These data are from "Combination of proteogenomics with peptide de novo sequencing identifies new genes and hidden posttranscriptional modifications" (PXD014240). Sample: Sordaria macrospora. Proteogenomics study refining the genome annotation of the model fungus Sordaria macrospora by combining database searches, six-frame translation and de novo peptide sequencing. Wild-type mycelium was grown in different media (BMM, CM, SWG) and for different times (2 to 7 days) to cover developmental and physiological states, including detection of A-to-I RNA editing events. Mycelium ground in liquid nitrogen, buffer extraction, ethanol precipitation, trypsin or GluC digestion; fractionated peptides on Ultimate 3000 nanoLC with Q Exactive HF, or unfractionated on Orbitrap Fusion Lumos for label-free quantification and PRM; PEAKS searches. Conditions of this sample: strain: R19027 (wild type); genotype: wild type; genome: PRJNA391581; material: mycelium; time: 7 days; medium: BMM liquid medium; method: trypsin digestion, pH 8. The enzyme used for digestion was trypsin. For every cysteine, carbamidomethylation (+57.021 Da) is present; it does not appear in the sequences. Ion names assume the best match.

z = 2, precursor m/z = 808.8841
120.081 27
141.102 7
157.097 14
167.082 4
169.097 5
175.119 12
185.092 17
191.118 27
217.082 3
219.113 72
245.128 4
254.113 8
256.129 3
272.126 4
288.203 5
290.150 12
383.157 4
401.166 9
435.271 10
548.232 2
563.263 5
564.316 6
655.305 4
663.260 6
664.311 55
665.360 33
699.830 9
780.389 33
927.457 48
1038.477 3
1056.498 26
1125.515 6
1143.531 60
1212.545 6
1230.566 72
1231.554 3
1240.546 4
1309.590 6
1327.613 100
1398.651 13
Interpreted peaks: 175.12 -> y1, 288.20 -> y2, 435.27 -> y3, 564.32 -> y4, 665.36 -> y5, 780.39 -> y6, 927.46 -> y7, 1056.50 -> y8, 1143.53 -> y9, 1230.57 -> y10, 1327.61 -> y11, 664.31 -> y11++, 1398.65 -> y12, 699.83 -> y12++, 219.11 -> b2, 290.15 -> b3, 1125.52 -> y9-H2O, 563.26 -> y9-H2O++, 1212.55 -> y10-H2O, 655.31 -> y11-H2O++, 191.12 -> a2, 141.10 -> internal AP-CO, 157.10 -> internal PS-CO, 167.08 -> internal PS-H2O, 169.10 -> internal AP, 185.09 -> internal PS, 217.08 -> internal SE, 254.11 -> internal PSS-H2O, 256.13 -> internal APS, 272.13 -> internal PSS, 401.17 -> internal PSSE, 548.23 -> internal PSSEF, 663.26 -> internal PSSEFD, 120.08 -> immonium F
Suggested sequence: FAAPSSEFDTEFLR
Estimated probability: 0.99
Modifications: none
Share of listed intensity explained: 97%
Backbone bonds with an ion: 12 of 13
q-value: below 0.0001
Protein: Phenol 2-monooxygenase (SMACR_03046, A0A8S8ZU06)
Species: Sordaria macrospora
Cleavage: one end was not made by the enzyme